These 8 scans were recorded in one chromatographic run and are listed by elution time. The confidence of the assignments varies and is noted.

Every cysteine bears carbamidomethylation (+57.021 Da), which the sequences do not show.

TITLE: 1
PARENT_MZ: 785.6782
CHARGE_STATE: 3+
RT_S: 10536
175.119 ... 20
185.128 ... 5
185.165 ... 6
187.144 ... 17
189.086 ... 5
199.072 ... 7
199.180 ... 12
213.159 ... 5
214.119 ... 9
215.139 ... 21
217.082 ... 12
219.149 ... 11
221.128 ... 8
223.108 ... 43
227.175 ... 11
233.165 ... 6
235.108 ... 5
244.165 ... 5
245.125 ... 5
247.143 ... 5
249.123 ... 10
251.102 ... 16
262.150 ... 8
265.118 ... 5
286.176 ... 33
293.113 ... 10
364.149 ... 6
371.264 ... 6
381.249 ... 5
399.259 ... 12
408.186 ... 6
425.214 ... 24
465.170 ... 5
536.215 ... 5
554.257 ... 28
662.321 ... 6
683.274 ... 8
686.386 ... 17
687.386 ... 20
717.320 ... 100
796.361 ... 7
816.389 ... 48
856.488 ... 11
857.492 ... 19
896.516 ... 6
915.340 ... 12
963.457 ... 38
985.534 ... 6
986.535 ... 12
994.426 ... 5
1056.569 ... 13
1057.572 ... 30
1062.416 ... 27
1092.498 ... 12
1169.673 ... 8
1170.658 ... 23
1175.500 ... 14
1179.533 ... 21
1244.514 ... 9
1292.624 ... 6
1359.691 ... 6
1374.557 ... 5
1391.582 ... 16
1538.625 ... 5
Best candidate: SYEPDHDAFLSEFVYEYSR with an M+1 precursor (very high)
Mods: none
Formula: C108H144N24O36
Monoisotopic mass: 2353.0175 Da
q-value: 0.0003
Source protein: Albumin (LOC751979, A0A674HGM4)
Position in protein: 346-364
Protein's organism: Taeniopygia guttata
Explained peaks:
| m/z | ion |
|---|---|
| 175.119 | y(1) |
| 189.086 | SE-CO internal |
| 199.072 | SE-H2O internal |
| 217.082 | SE internal |
| 219.149 | FV-CO internal |
| 223.108 | a(2) |
| 245.125 | y(2)-NH3 |
| 247.143 | FV internal |
| 251.102 | b(2) |
| 262.150 | y(2) |
| 265.118 | YE-CO internal |
| 293.113 | YE internal |
| 364.149 | SEF internal |
| 408.186 | y(3)-NH3 |
| 425.214 | y(3) |
| 465.170 | PDHD internal |
| 554.257 | y(4) |
| 683.274 | PDHDAF internal |
| 717.320 | y(5) |
| 816.389 | y(6) |
| 915.340 | b(8) |
| 963.457 | y(7) |
| 1062.416 | b(9) |
| 1092.498 | y(8) |
| 1175.500 | b(10) |
| 1179.533 | y(9) |
| 1244.514 | b(11)-H2O |
| 1292.624 | y(10) |
| 1391.582 | b(12) |

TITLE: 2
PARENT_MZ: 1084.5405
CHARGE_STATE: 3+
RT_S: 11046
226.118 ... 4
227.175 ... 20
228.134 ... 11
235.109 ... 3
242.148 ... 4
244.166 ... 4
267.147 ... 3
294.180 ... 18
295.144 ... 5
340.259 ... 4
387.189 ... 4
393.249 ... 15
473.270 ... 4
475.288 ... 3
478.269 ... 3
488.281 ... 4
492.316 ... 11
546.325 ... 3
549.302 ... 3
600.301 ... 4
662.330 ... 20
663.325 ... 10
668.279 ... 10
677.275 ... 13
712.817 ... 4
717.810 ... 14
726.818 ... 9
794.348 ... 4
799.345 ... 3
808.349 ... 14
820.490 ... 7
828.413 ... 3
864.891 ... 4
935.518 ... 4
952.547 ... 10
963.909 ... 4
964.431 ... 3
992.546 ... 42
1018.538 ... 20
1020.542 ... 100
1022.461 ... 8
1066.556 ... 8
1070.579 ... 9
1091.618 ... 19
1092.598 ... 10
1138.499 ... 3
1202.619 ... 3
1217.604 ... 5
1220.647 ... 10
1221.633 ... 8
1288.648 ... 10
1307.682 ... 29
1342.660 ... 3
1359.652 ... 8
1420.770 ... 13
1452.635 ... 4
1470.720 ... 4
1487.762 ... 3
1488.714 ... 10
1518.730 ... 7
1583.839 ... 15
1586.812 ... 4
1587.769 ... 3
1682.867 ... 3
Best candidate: LTPPTLEEMGHCNSVYLSEVGDTQVVVFK with an M+2 precursor (moderate); or LTPPTLEEMGHCN(+0.98)SVYLSEVGDTQVVVFK with an M+1 precursor (very low)
Source protein: T-complex protein 1 subunit theta (CCT8, H1A0P3)
Position in protein: 334-362
Protein's organism: Taeniopygia guttata
Explained peaks, assuming the first:
| m/z | ion |
|---|---|
| 294.180 | y(2) |
| 393.249 | y(3) |
| 475.288 | y(4)-NH3 |
| 492.316 | y(4) |
| 820.490 | y(7) |
| 935.518 | y(8) |
| 992.546 | y(9) |
| 1091.618 | y(10) |
| 1220.647 | y(11) |
| 1307.682 | y(12) |
| 1420.770 | y(13) |
| 1583.839 | y(14) |

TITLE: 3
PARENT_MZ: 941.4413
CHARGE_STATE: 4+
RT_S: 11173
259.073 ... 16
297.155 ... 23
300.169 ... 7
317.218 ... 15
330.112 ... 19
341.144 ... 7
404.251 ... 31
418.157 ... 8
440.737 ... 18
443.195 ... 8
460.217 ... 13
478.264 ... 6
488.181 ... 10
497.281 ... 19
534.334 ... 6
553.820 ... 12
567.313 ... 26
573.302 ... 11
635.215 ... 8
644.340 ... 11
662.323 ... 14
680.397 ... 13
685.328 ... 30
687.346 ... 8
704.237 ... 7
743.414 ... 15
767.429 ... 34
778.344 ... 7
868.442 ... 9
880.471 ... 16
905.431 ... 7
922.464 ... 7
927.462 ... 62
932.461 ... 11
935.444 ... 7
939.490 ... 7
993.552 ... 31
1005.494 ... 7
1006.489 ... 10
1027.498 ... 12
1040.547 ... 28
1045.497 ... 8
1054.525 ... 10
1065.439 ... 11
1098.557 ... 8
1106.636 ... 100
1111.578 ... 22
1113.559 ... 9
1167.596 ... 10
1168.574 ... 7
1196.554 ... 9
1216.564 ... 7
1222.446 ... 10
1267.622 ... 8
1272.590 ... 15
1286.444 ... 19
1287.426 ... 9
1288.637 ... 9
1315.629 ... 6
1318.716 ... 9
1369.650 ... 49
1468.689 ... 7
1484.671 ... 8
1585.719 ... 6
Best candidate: GVASAFEAATTEAETEQSLTPNVMLN(+0.98)TESSEGYVVK with an M+1 precursor (very low); or GVASAFEAATTEAETEQSLTPN(+0.98)VMLNTESSEGYVVK with an M+1 precursor (very low); or GVASAFEAATTEAETEQSLTPNVMLNTESSEGYVVK with an M+2 precursor (very low)
Explained peaks, assuming the first:
| m/z | ion |
|---|---|
| 297.155 | b(4)-H2O |
| 662.323 | b(7) |
| 868.442 | y(8) |
| 905.431 | b(10) |
| 1006.489 | b(11) |
| 1196.554 | y(11)-NH3 |
| 1369.650 | y(25)-H2O++ |

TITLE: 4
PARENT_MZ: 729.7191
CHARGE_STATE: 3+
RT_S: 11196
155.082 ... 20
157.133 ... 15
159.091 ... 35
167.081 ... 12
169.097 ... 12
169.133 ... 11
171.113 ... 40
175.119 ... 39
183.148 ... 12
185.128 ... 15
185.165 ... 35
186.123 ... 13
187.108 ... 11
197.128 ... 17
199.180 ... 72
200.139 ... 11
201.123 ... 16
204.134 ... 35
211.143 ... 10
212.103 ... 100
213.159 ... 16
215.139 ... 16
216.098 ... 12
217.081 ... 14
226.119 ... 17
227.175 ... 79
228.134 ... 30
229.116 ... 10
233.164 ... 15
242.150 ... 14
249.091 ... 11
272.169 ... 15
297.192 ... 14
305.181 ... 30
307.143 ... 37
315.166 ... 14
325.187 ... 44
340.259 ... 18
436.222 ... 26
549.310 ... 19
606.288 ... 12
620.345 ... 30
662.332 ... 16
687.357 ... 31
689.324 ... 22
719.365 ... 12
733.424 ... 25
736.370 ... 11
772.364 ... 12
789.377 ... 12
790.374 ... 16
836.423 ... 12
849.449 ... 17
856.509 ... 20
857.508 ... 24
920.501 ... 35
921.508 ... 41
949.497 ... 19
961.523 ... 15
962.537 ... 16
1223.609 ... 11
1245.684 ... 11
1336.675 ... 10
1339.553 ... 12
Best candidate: LGANSGVHIIIFDEIDAICK with an M+2 precursor (high)
Mods: only the fixed ones
Formula: C97H157N25O30S
Monoisotopic mass: 2184.1249 Da
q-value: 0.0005
Source protein: Vesicle-fusing ATPase (NSF, A0A674H6E1)
Position in protein: 316-335
Protein's organism: Taeniopygia guttata
Explained peaks:
| m/z | ion |
|---|---|
| 171.113 | b(2) |
| 242.150 | b(3) |
| 307.143 | y(2) |
| 606.288 | y(5) |
| 719.365 | y(6) |
| 736.370 | b(8) |
| 849.449 | b(9) |
| 962.537 | b(10) |
| 1223.609 | y(10) |
| 1336.675 | y(11) |

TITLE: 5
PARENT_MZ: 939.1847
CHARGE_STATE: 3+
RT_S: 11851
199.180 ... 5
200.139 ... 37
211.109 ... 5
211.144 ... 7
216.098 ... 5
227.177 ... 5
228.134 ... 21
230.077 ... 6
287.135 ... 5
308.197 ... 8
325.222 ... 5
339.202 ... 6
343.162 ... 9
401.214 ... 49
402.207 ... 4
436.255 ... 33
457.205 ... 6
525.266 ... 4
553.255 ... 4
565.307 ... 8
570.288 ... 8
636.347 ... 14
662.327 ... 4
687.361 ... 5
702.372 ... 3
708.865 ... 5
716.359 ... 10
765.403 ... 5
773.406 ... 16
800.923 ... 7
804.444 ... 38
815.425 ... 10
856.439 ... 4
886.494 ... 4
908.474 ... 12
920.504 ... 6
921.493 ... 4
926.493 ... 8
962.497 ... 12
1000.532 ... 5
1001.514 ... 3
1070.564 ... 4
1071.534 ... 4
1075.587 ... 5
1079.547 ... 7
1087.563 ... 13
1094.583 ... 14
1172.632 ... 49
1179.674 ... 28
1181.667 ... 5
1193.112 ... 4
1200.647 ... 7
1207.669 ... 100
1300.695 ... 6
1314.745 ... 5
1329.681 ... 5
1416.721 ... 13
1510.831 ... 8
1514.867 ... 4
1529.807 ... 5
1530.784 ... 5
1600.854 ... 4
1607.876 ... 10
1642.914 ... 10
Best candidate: AVELLERDPALPPLQPLFVTVDPER with an M+1 precursor (high)
Mods: none
Formula: C129H208N32O38
Monoisotopic mass: 2813.5327 Da
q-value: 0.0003
Source protein: Synthesis of cytochrome C oxidase 2 (A0A674GTP2)
Position in protein: 170-194
Protein's organism: Taeniopygia guttata
Explained peaks:
| m/z | ion |
|---|---|
| 199.180 | LL-CO internal |
| 211.144 | LP internal |
| 227.177 | LL internal |
| 287.135 | y(2)-NH3 |
| 308.197 | LPP internal |
| 339.202 | PLQ internal |
| 401.214 | y(3) |
| 436.255 | PPLQ internal |
| 716.359 | y(6) |
| 804.444 | y(14)++ |
| 815.425 | y(7) |
| 908.474 | b(8)-H2O |
| 926.493 | b(8) |
| 962.497 | y(8) |
| 1075.587 | y(9) |
| 1094.583 | b(10) |
| 1172.632 | y(10) |
| 1179.674 | a(11) |
| 1207.669 | b(11) |
| 1300.695 | y(11) |
| 1510.831 | y(13) |
| 1514.867 | b(14) |
| 1607.876 | y(14) |
| 1642.914 | b(15) |

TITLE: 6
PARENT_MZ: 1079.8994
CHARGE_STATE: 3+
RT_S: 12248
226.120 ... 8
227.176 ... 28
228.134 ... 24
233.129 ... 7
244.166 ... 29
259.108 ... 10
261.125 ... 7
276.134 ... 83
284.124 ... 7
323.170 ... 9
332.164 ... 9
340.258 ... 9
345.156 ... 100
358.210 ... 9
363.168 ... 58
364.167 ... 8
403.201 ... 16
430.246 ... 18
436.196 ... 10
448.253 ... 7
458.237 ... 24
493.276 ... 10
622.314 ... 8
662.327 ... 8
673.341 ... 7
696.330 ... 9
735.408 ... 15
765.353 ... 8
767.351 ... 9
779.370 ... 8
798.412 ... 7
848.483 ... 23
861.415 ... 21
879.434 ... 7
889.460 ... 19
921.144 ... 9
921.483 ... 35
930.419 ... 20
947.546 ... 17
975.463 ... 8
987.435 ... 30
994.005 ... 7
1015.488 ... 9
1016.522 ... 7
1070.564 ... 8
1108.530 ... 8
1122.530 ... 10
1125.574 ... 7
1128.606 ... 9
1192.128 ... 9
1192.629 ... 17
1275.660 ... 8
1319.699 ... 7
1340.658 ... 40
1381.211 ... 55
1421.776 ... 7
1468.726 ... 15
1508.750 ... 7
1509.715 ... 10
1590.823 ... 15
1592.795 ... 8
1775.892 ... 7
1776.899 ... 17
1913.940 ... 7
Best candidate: FQSLPPQAVEIIVCSVKPIDNEVEWNPK with an M+1 precursor (high)
Mods: only the fixed ones
Formula: C147H230N36O44S
Monoisotopic mass: 3235.6587 Da
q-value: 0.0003
Source protein: RNA helicase (TDRD12, A0A674GP95)
Position in protein: 921-948
Protein's organism: Taeniopygia guttata
Explained peaks:
| m/z | ion |
|---|---|
| 226.120 | PQ internal |
| 227.176 | II internal |
| 244.166 | y(2) |
| 259.108 | b(2)-NH3 |
| 276.134 | b(2) |
| 323.170 | PPQ internal |
| 345.156 | b(3)-H2O |
| 358.210 | y(3) |
| 363.168 | b(3) |
| 458.237 | b(4)-H2O |
| 493.276 | PPQAV internal |
| 662.327 | y(11)-NH3++ |
| 673.341 | y(5) |
| 798.412 | b(7) |
| 1015.488 | y(8) |
| 1070.564 | y(18)++ |
| 1192.629 | b(11)-H2O |
| 1275.660 | y(22)-NH3++ |
| 1340.658 | y(11) |
| 1381.211 | y(24)++ |
| 1468.726 | y(12) |
| 1913.940 | y(16) |

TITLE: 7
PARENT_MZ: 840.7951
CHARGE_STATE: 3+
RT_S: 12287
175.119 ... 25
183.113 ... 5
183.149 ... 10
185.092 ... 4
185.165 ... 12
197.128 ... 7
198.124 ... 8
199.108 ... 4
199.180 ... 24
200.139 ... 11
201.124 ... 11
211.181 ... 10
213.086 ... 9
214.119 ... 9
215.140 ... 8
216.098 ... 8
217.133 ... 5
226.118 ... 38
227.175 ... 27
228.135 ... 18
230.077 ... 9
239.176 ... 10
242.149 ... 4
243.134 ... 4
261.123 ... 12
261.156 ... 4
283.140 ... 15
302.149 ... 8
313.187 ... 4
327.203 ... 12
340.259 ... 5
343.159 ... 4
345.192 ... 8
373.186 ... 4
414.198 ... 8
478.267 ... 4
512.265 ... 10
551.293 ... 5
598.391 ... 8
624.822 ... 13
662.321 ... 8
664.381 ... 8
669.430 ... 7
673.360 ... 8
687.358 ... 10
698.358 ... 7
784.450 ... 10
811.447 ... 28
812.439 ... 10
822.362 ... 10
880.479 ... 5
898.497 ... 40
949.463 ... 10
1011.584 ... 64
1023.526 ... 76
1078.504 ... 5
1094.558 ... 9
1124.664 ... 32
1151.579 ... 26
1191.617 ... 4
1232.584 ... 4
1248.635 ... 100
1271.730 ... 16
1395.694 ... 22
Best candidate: KGSVLLADNIIFPGAPDFLNYVR with an M+1 precursor (very high)
Mods: none
Formula: C118H183N29O32
Monoisotopic mass: 2518.3584 Da
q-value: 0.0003
Source protein: catechol O-methyltransferase (COMT, H0ZDD3)
Position in protein: 253-275
Protein's organism: Taeniopygia guttata
Explained peaks:
| m/z | ion |
|---|---|
| 175.119 | y(1) |
| 185.092 | PD-CO internal |
| 199.180 | LL-CO internal |
| 200.139 | NI-CO internal |
| 213.086 | PD internal |
| 226.118 | PGA internal |
| 227.175 | LL internal |
| 228.135 | NI internal |
| 230.077 | DN internal |
| 302.149 | FPG internal |
| 343.159 | DNI internal |
| 373.186 | FPGA internal |
| 414.198 | LADN internal |
| 512.265 | y(8)++ |
| 551.293 | y(4) |
| 598.391 | b(6) |
| 624.822 | y(11)++ |
| 664.381 | y(5) |
| 669.430 | b(7) |
| 698.358 | y(12)++ |
| 784.450 | b(8) |
| 811.447 | y(6) |
| 880.479 | b(9)-H2O |
| 898.497 | b(9) |
| 1011.584 | b(10) |
| 1023.526 | y(8) |
| 1094.558 | y(9) |
| 1124.664 | b(11) |
| 1151.579 | y(10) |
| 1248.635 | y(11) |
| 1271.730 | b(12) |
| 1395.694 | y(12) |

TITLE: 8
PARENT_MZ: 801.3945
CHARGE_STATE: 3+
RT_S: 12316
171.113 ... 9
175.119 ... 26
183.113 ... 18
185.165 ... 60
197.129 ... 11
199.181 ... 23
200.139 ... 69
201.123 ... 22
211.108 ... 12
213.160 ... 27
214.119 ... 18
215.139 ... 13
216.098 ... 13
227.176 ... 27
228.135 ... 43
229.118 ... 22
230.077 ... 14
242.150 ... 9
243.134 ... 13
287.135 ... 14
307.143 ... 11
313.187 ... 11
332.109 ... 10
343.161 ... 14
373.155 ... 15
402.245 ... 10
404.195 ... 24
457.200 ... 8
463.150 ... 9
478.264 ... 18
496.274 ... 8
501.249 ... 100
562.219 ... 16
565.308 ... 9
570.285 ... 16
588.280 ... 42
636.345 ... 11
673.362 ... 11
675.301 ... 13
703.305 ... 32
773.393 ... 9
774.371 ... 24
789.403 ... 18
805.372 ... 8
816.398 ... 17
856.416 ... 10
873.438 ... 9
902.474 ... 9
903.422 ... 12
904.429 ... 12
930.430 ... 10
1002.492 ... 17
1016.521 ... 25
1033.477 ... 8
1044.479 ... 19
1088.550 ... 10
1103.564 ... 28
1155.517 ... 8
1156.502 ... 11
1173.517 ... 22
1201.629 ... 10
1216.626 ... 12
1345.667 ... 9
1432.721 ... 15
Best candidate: LVSDEMVVELIENNLDSPPCK with an M+1 precursor (very high)
Mods: only the fixed ones
Formula: C102H169N25O37S2
Monoisotopic mass: 2400.1553 Da
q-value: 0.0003
Source protein: Adenylate kinase 2, mitochondrial (AK2, A0A674GGK7)
Position in protein: 80-100
Protein's organism: Taeniopygia guttata
Explained peaks:
| m/z | ion |
|---|---|
| 185.165 | a(2) |
| 213.160 | b(2) |
| 307.143 | y(2) |
| 332.109 | SDE internal |
| 343.161 | NLD internal |
| 404.195 | y(3) |
| 457.200 | NNLD internal |
| 463.150 | SDEM internal |
| 501.249 | y(4) |
| 588.280 | y(5) |
| 675.301 | b(6) |
| 703.305 | y(6) |
| 774.371 | b(7) |
| 816.398 | y(7) |
| 873.438 | b(8) |
| 930.430 | y(8) |
| 1044.479 | y(9) |
| 1155.517 | y(10)-H2O |
| 1156.502 | y(10)-NH3 |
| 1173.517 | y(10) |

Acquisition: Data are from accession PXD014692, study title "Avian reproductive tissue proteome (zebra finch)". The material is from Taeniopygia guttata. The study characterises the germline-restricted chromosome (GRC) of the zebra finch and tests whether GRC-linked gene paralogs are translated. Testes from seven males and ovaries from two females were analysed by gel-fractionated shotgun proteomics, searching for peptides specific to GRC-linked versus autosomal paralogs. Sample details: run type: fraction series; extract: RIPA buffer protein extract, SDS-PAGE in-gel tryptic digest. The proteins were cleaved with trypsin. Setup: Q Exactive, HCD.